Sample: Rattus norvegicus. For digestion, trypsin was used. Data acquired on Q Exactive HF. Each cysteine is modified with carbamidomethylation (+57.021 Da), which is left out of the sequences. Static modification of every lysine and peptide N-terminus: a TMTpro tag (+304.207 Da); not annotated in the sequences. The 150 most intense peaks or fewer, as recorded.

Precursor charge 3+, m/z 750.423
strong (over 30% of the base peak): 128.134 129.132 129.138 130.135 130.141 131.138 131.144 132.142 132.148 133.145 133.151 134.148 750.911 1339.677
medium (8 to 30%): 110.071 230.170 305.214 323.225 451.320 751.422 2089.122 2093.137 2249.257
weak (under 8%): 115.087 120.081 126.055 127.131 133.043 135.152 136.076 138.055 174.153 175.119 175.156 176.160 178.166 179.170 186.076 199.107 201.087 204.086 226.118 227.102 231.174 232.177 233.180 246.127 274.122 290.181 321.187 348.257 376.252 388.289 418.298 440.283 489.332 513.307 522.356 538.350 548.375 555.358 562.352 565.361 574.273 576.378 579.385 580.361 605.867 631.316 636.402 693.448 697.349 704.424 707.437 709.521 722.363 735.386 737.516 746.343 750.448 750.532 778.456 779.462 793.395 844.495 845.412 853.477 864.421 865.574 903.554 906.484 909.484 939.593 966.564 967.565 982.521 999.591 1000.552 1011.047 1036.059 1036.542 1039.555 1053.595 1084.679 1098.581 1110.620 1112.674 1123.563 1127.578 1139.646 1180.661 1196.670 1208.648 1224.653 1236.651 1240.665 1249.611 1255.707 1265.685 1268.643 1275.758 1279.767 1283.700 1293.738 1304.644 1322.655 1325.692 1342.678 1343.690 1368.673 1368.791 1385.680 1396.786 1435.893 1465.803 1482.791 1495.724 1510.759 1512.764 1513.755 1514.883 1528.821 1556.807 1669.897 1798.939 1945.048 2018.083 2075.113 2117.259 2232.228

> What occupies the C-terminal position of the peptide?
K, that is, lysine.

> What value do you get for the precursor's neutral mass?
2248.247 Da. Working: subtract the proton mass 1.00728 from the m/z, then multiply by 3.

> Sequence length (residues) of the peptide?
11 residues long.

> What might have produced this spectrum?
KQCNGSLCLEK
Confidence: secure

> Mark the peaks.
134.148 (reporter); 132.148 (reporter); 131.144 (reporter); 130.141 (reporter); 133.145 (reporter); 130.135 (reporter); 128.134 (reporter); 129.138 (reporter); 133.151 (reporter); 129.132 (reporter); 132.142 (reporter); 131.138 (reporter); 451.320 (y1); 2249.257 (precursor); 305.214 (intact tag); 1283.700 (b6); 853.477 (y4); 580.361 (y2); 1255.707 (a6); 1556.807 (b8); 693.448 (y3); 737.516 (b1); 1396.786 (b7); 1528.821 (a8); 1139.646 (b4); 1110.620 (y7); 1196.670 (b5); 1798.939 (b10); 865.574 (b2); 1669.897 (b9); 1368.791 (a7); 1495.724 (y10-NH3); 1265.685 (b6-H2O); 709.521 (a1); 562.352 (y2-H2O); 1053.595 (y6); 1224.653 (y8); 127.131 (reporter); 967.565 (y5 13C); 135.152 (reporter); 966.564 (y5); 513.307 (b3 2+); 133.043 (C(cam) immonium)

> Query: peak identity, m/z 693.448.
The ion at m/z 693.448 is y3, corresponding to the last 3 residues (LEK), charge 1+.